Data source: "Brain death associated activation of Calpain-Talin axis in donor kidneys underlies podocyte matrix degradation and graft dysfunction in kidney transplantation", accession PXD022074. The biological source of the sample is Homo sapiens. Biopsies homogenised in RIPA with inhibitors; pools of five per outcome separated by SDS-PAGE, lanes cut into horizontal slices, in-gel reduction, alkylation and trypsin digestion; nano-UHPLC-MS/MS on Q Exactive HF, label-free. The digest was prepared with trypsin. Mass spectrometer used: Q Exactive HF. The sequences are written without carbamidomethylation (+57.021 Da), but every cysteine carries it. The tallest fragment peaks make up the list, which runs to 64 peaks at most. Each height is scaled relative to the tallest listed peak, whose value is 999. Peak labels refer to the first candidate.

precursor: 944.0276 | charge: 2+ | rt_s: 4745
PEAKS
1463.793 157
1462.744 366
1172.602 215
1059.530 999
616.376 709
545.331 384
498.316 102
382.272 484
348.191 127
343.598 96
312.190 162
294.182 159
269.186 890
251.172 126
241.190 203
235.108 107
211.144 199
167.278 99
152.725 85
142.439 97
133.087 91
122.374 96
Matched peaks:
y11 1059.530
y12 +L 1172.602
b2 +[Acetyl]-LL 269.186
b3 +I 382.272
b4 +Y 545.331
b5 +A 616.376
b2-H2O 251.172
a2 241.190
internal-LP 211.144
internal-YA 235.108
internal-LPT-H2O 294.182
internal-LPT 312.190
internal-IYA 348.191
Proposed peptides:
#1 [Acetyl]-LLIYAVLPTGDVIGDSAK - 40%
Measured neutral mass: 1886.041 Da